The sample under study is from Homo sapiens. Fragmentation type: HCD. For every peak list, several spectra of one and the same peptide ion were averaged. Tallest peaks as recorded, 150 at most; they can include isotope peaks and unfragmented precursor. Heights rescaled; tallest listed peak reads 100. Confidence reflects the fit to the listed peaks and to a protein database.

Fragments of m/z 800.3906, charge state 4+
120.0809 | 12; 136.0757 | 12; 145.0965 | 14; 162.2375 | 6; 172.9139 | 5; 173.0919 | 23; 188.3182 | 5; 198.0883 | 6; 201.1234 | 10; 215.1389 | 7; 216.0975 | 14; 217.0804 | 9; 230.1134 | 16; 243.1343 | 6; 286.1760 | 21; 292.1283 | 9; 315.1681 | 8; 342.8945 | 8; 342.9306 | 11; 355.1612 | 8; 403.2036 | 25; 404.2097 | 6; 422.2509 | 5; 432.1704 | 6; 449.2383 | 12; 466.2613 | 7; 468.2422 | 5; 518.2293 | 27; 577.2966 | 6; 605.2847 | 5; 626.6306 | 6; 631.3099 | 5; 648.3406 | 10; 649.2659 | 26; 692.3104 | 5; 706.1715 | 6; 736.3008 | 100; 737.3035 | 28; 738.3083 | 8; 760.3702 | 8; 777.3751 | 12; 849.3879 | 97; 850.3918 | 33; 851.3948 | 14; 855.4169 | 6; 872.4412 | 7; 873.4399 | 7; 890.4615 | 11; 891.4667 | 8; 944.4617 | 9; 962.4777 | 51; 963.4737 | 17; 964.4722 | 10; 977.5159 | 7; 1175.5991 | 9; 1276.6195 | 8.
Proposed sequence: TALYQAELSQMQTQISETNVILSMDNNR
Probability: 99%
Modified residues: none | Share of listed intensity explained: 86% | Backbone bonds with an ion: 15 of 27 | Source protein: Keratin, type II cytoskeletal 1 (KRT1, P04264) | Protein positions: 316-343 | Stretches of unproven order: T1-A2, S9-E17, N19-V20, N26-R28
Peak annotations: y6 = 736.3008 | y7 = 849.3879 | y8 = 962.4777 | y7 iso1 = 850.3918 | y6 iso1 = 737.3035 | y4 = 518.2293 | y5 = 649.2659 | y3 = 403.2036 | b2 = 173.0919 | b3 = 286.1760 | y8 iso1 = 963.4737 | internal QT = 230.1134 | y7 iso2 = 851.3948 | a2 = 145.0965 | internal SQ = 216.0975 | immonium Y = 136.0757 | b4 = 449.2383 | b7 = 777.3751 | b8 = 890.4615 | y8 iso2 = 964.4722 | b6 = 648.3406 | internal LS = 201.1234 | internal SE = 217.0804 | y10 = 1175.5991 | internal YQ = 292.1283 | y8-H2O = 944.4617 | y11 = 1276.6195 | b8 iso1 = 891.4667 | y6 iso2 = 738.3083 | internal TNV = 315.1681 | b8-NH3 = 873.4399 | internal EL-CO = 215.1389 | b8-H2O = 872.4412 | y3 iso1 = 404.2097 | internal SQ-H2O = 198.0883 | internal SETN = 432.1704 | internal EL = 243.1343 | b5 = 577.2966 | b6-NH3 = 631.3099